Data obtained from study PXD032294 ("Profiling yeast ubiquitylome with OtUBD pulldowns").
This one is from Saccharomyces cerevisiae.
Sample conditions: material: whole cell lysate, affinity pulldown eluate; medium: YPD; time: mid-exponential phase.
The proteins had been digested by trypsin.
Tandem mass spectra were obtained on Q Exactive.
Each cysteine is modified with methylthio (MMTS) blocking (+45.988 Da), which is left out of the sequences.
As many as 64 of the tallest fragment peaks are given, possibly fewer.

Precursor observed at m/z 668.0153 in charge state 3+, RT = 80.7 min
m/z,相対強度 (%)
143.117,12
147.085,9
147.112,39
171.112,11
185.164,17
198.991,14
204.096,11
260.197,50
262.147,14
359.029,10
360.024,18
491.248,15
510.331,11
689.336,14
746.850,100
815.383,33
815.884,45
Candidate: RLEENRDSYTLDHIIK (0.90)
Mods: none
Precursor mass error: -1.9 ppm
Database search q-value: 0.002
Residues whose order the peaks leave open: R1-L11
Matched peaks: 147.112 y1, 260.197 y2, 510.331 y4, 689.336 b11++, 746.850 b12++, 815.383 b13++, 815.884 b13++ M+1